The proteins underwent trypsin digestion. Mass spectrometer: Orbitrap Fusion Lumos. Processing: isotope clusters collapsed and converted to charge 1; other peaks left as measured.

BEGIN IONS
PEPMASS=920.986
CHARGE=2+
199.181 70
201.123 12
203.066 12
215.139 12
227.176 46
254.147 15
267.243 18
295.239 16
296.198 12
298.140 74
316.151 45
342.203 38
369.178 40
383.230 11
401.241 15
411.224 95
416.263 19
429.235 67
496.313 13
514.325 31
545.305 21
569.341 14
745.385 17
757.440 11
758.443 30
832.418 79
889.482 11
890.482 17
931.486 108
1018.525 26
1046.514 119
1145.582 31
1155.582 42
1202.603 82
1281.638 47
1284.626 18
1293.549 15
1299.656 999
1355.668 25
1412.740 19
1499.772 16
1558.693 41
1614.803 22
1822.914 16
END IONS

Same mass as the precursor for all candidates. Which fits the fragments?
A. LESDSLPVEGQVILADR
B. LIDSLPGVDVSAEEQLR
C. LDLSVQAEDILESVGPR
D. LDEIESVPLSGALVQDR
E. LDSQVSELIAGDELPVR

The peptide is LIDSLPGVDVSAEEQLR (B).

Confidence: high, 99%
Ion assignments:
a_2 199.181
int(SL) 201.123
int(DS) 203.066
b_2 227.176
int(IDS-H2O) 298.140
int(IDS) 316.151
b_3 342.203
int(PGVD) 369.178
a_4 401.241
b_4-H2O 411.224
y_3 416.263
b_4 429.235
y_4 545.305
y_6 745.385
y_7 832.418
y_8 931.486
y_9 1046.514
y_10 1145.582
y_11 1202.603
y_12-H2O 1281.638
y_12 1299.656
y_13 1412.740
y_14 1499.772
y_15 1614.803